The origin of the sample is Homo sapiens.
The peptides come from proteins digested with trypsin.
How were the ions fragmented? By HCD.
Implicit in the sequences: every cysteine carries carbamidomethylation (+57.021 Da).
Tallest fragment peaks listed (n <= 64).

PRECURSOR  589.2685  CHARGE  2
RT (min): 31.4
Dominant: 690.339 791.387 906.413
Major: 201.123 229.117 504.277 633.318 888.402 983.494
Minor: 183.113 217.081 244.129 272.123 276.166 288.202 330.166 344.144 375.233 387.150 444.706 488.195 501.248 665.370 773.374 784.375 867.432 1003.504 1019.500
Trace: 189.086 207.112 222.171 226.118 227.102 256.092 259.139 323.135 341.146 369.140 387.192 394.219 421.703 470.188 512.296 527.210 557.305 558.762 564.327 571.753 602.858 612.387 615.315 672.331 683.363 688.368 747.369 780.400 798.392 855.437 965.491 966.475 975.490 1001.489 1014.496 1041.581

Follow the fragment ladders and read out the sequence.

The precursor at m/z 589.2685 with charge 2+ has a neutral mass of 1176.522 Da.

The y-ion series, read from the C-terminus, with a start of 19.018 (water plus a proton):
y2 276.166: +257.148 = possibly E + K, or R + T
y3 375.233: +99.067 = V
y4 504.277: +129.044 = E
y5 633.318: +129.041 = E
y6 690.339: +57.021 = G
y7 791.387: +101.048 = T
y8 906.413: +115.026 = D
y9 1019.500: +113.087 = L/I
Spacing between the final y ion and MH+: 158.03 = D with the terminal +43.01

Stepping through the b ions from the N-terminus, beginning from a proton (1.007):
b2 272.123: +271.116 = possibly D + R
b3 387.150: +115.027 = D
b4 488.195: +101.045 = T

These singly charged ions give only part of the sequence: (+43.01)-DLDTGEEV{257.148}. Mass does not tell L from I, so L stands for either.

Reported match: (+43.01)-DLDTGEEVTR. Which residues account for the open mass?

- TR: calculated 257.149, observed 257.148
Calculated mass 1176.526 Da; observed 1176.522 Da.

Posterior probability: 0.99
Annotation: 276.166 [y2]; 375.233 [y3]; 504.277 [y4]; 633.318 [y5]; 690.339 [y6]; 791.387 [y7]; 906.413 [y8]; 1019.500 [y9]; 272.123 [b2]; 387.150 [b3]; 488.195 [b4]; 259.139 [y2-NH3]; 672.331 [y6-H2O]; 773.374 [y7-H2O]; 387.192 [y7-H2O^2]; 888.402 [y8-H2O]; 444.706 [y8-H2O^2]; 1001.489 [y9-H2O]; 501.248 [y9-H2O^2]; 369.140 [b3-H2O]; 470.188 [b4-H2O]; 527.210 [b5-H2O]; 244.129 [a2]; 183.113 [internal VT-H2O]; 189.086 [internal DT-CO]; 201.123 [internal VT]; 217.081 [internal DT]; 229.117 [internal LD]; 330.166 [internal LDT]